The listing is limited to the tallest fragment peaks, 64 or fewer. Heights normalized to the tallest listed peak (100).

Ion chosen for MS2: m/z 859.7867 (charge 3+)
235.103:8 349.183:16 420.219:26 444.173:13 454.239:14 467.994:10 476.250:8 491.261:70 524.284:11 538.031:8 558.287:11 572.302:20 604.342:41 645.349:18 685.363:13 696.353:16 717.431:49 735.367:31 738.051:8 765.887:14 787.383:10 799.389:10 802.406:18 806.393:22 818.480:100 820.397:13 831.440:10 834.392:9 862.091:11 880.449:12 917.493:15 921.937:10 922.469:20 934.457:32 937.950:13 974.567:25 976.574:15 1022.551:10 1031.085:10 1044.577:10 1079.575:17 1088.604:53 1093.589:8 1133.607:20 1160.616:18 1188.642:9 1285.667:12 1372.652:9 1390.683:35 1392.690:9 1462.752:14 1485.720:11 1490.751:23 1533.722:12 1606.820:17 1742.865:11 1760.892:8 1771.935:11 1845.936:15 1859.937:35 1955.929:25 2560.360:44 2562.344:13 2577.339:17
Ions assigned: 349.183 y(3), 420.219 y(4), 491.261 y(5), 604.342 y(6), 717.431 y(7), 818.480 y(8), 974.567 y(10), 1088.604 y(11), 1771.935 y(17), 1188.642 y(22)++, 572.302 b(5), 735.367 b(6), 806.393 b(7), 934.457 b(8), 524.284 b(9)++, 1160.616 b(10), 1390.683 b(12), 802.406 b(14)++, 880.449 b(16)++, 1079.575 b(20)++, 1285.667 y(13)-NH3, 1372.652 b(12)-H2O, 1742.865 b(16)-NH3, 922.469 b(17)-NH3++, 2577.339 p, 444.173 int(DDVN), 476.250 int(IYAQ)
Call: SNKEIYAQLIDDVNGVTILAASSR
Reliability: high, 99%
Other contenders: none close
Modified residues: none | Mass error: -2.5 ppm | Explained intensity: 58% | Bond coverage: 16 of 23 | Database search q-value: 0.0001 | Protein: Large ribosomal subunit protein uL18 (rplR, A0A1J7CP06) | Organism: Flavobacterium johnsoniae | Order not fixed by the main ion series: S1-N2, K3-I5, G15-V16, S22-R24

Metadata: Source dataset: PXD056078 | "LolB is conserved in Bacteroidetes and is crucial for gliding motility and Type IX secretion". Sampled organism(s): Flavobacterium johnsoniae. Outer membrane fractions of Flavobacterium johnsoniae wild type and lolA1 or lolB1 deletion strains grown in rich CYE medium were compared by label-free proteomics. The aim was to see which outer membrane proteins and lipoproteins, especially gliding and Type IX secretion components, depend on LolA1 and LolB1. The digesting enzyme was trypsin. Tandem mass spectra were obtained on timsTOF Pro.